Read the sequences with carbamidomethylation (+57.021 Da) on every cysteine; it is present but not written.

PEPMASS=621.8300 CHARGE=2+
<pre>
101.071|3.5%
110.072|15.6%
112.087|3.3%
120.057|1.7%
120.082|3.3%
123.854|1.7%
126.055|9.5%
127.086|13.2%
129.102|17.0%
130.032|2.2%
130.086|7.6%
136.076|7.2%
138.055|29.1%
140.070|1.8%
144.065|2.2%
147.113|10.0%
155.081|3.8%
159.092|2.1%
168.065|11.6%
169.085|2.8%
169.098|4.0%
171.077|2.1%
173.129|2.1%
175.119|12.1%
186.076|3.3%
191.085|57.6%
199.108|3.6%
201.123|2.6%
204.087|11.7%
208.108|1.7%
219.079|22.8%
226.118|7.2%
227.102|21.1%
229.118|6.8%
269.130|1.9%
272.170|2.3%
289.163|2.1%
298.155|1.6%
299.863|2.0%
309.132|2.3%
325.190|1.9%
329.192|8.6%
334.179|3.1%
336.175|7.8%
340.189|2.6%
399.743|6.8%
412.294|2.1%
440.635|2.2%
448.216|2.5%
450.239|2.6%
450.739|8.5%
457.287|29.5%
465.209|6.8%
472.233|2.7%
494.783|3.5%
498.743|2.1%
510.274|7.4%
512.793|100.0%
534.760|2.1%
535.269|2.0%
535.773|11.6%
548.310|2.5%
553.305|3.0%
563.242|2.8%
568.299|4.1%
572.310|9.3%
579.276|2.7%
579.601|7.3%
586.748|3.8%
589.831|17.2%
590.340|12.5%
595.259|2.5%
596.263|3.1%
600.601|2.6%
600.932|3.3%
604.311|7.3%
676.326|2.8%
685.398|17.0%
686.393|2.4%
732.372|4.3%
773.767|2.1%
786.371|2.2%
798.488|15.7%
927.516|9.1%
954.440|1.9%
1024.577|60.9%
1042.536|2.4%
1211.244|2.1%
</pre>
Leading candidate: M(ox)APEIIDKGPR, probability 99%
Precursor error: +1.3 ppm
Matched intensity: 57%
Backbone bonds with an ion: 10 of 10
Source protein: Mitogen-activated protein kinase kinase kinase 5 (MAP3K5, Q99683)
Position in protein: 846-856
Precursor neutral mass: 1241.645 Da
Order not shown by the fragments: none
Marked peaks:
ion	m/z
immonium R-NH3	112.087
b2-CH4SO	155.081
int AP	169.098
y1	175.119
a2	191.085
int PE-CO	199.108
int ID-CO	201.123
b2	219.079
int PE	227.102
int ID	229.118
y2	272.170
y3	329.192
y7²⁺	399.743
y4	457.287
y9²⁺	512.793
y10²⁺	548.310
int PEIID	568.299
y5	572.310
prec-CH4SO²⁺	589.831
y6	685.398
b7	786.371
y7	798.488
y8	927.516
y9	1024.577

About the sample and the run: Source species: Homo sapiens. The study examines how the apoptosis signal-regulating kinase (ASK1, ASK2, ASK3) signalosome assembles and what its stoichiometry is in human cells under stress from the lipid electrophile 4-hydroxynonenal (HNE). Tagged and endogenous ASK proteins were immunoprecipitated from cells treated with HNE or ethanol vehicle, with control pull-downs and ASK1 siRNA knockdown, then analysed by targeted mass spectrometry with calibration curves. Complexes were also separated by size exclusion chromatography. Experimental condition: tag: FLAG. These are HCD spectra.